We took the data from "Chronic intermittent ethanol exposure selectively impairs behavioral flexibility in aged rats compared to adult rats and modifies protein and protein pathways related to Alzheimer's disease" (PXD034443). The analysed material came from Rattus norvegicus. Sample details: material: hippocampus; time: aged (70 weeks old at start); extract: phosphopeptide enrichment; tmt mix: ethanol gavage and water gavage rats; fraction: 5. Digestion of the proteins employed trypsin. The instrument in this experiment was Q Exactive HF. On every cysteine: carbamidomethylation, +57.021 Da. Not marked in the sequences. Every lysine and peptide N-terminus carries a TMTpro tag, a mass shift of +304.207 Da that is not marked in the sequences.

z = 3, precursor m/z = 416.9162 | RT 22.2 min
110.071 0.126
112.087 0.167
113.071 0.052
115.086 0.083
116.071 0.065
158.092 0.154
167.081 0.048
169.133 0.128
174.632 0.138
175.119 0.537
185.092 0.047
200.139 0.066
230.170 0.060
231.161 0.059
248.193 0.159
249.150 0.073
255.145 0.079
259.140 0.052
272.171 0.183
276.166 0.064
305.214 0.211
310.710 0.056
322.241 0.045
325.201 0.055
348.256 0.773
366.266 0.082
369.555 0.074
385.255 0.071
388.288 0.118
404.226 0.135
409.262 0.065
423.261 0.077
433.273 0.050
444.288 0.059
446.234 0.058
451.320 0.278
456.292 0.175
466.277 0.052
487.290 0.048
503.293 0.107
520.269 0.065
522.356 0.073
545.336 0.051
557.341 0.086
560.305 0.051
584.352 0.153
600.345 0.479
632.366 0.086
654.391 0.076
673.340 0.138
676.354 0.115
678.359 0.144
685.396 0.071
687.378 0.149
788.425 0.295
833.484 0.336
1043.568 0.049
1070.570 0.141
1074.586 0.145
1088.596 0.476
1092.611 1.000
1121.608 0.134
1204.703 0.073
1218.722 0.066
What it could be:
#1 RTSPVQTR	99%
PTMs: only the fixed ones; Chemical formula: C46[13C]7H94N16[15N]2O16; Calculated mass: 1247.7271 Da; Precursor mass error: -0.2 ppm; Share of listed intensity explained: 29%; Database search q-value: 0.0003; Source protein: FAS-associated factor 1 (Faf1, Q924K2); Location: 267-274
Peak assignments: 175.119 (y1) | 276.166 (y2) | 404.226 (y3) | 503.293 (y4) | 600.345 (y5) | 687.378 (y6) | 788.425 (y7) | 231.161 (b1++) | 325.201 (b3++) | 423.261 (b5++) | 487.290 (b6++) | 158.092 (y1-NH3) | 259.140 (y2-NH3) | 545.336 (b2-NH3) | 632.366 (b3-NH3) | 112.087 (imm. R-NH3) | 305.214 (intact tag)